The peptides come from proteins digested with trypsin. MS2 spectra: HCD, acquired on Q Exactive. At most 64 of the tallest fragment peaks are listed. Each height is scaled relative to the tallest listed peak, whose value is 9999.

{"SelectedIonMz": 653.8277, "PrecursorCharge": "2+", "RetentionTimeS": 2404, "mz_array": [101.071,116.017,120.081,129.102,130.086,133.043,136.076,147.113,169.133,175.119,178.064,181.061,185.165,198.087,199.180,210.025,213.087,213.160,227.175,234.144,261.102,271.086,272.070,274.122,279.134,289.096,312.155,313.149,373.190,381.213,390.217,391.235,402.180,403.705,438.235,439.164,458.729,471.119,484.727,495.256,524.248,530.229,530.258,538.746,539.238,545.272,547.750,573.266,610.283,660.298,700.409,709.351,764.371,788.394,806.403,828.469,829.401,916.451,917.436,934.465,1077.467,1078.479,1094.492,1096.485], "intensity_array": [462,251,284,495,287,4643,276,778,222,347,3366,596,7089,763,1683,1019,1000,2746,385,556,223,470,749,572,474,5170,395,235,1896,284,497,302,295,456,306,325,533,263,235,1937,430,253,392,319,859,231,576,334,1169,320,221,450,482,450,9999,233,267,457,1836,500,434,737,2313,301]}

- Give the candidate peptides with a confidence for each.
  VIC[Carbamidomethyl]QPVDGGFSK
Confidence: near certain

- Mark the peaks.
  * 101.071 = Imm-Q
* 120.081 = Imm-F
* 129.102 = y1-18
* 130.086 = y1-17
* 133.043 = Imm-C(cam)
* 147.113 = y1
* 185.165 = a2
* 213.160 = b2
* 234.144 = y2
* 261.102 = internal C[Carbamidomethyl]Q-28
* 274.122 = internal IC[Carbamidomethyl]
* 289.096 = internal C[Carbamidomethyl]Q
* 312.155 = internal PVD
* 373.190 = b3
* 381.213 = y3
* 402.180 = internal IC[Carbamidomethyl]Q
* 403.705 = y8^2+
* 438.235 = y4
* 458.729 = y9-18^2+
* 495.256 = y5
* 538.746 = y10-18^2+
* 539.238 = y10-17^2+
* 547.750 = y10^2+
* 573.266 = internal PVDGGF
* 610.283 = y6
* 709.351 = y7
* 788.394 = y8-18
* 806.403 = y8
* 916.451 = y9-18
* 917.436 = y9-17
* 934.465 = y9
* 1077.467 = y10-17
* 1094.492 = y10